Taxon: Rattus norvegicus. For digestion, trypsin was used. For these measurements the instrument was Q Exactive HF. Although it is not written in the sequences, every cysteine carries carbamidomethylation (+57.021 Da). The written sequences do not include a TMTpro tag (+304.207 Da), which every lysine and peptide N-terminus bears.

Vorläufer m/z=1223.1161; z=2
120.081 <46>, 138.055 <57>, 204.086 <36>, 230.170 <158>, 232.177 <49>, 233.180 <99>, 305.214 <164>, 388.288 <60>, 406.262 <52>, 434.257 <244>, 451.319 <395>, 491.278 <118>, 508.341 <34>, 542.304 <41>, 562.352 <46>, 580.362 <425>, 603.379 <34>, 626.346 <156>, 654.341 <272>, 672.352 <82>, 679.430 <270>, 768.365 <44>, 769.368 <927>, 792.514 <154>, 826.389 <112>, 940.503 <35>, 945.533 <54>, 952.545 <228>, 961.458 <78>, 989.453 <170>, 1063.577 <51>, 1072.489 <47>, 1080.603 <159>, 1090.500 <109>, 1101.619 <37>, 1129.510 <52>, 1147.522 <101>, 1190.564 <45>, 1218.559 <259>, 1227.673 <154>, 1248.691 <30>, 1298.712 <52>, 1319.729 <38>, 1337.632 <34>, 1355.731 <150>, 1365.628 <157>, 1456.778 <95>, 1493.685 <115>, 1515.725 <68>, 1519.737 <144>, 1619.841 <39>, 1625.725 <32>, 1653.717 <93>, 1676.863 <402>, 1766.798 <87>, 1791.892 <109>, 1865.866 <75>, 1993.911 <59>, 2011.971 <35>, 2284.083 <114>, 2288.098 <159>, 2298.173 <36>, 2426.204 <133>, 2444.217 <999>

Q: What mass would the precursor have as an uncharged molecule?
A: 2444.218 Da, found by subtracting 1.00728 from the m/z and multiplying the difference by 2.

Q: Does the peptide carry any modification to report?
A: Yes. Present: deamidation on N4.

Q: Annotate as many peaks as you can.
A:
- imm F, 120.081
- cleaved tag, 305.214
- a1+, 406.262
- b1+, 434.257
- y1+, 451.319
- b2+, 491.278
- y2-H2O+, 562.352
- y2+, 580.362
- a3+, 626.346
- b3+, 654.341
- y3+, 679.430
- b4+, 769.368
- y4+, 792.514
- b5+, 826.389
- y5+, 952.545
- a6+, 961.458
- b6+, 989.453
- y6-NH3+, 1063.577
- b7-H2O+, 1072.489
- y6+, 1080.603
- b7+, 1090.500
- b8-H2O+, 1129.510
- b8+, 1147.522
- a9+, 1190.564
- b9+, 1218.559
- y7+, 1227.673
- y8+, 1298.712
- a10+, 1337.632
- y9+, 1355.731
- b10+, 1365.628
- y10+, 1456.778
- b11+, 1493.685
- y11+, 1619.841
- a12+, 1625.725
- b12+, 1653.717
- y12+, 1676.863
- b13+, 1766.798
- y13+, 1791.892
- b14+, 1865.866
- y15+, 2011.971

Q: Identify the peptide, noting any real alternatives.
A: EGYN(deam)GYTGAFQCLVEK - confident, 99%